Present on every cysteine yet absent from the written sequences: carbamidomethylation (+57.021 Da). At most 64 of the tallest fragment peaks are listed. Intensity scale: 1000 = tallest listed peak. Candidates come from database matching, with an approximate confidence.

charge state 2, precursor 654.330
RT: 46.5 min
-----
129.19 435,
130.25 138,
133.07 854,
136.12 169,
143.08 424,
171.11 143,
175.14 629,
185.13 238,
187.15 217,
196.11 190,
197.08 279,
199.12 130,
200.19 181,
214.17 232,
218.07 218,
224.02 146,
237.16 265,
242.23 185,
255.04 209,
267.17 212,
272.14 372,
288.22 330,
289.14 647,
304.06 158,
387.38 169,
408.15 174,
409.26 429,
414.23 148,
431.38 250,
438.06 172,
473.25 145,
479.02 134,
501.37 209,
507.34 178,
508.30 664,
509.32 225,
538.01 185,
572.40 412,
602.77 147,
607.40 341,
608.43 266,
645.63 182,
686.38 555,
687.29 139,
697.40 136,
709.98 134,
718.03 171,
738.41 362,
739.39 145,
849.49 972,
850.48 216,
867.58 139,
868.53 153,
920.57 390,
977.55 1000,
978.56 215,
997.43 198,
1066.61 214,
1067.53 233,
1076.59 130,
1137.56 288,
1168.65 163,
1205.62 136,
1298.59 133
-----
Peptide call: GLCGAYNANVLR
Reliability: 99%
Modified residues: only the fixed ones | Elemental formula: C55H90N18O17S | Calculated monoisotopic mass: 1306.6452 Da | Cleavages seen: 10 of 11 | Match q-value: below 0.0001 | Species: Mycolicibacterium smegmatis
Matched peaks: 136.12: immonium Y, 143.08: a2+, 171.11: b2+, 175.14: y1+, 288.22: y2+, 387.38: y3+, 501.37: y4+, 572.40: y5+, 645.63: prec-H2O++, 686.38: y6+, 687.29: y6+ 13C, 849.49: y7+, 850.48: y7+ 13C, 920.57: y8+, 977.55: y9+, 978.56: y9+ 13C, 1137.56: y10+

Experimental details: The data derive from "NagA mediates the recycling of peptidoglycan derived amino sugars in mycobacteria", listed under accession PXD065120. The specimen is from Mycolicibacterium smegmatis. Sample details: material: whole cells; medium: Middlebrook 7H9; time: mid-exponential phase (OD600 0.8); genotype: nagA deletion mutant. Digestion of the proteins employed trypsin. Measured on Orbitrap Fusion. MS2 resolution: low (0.5 m/z tolerance).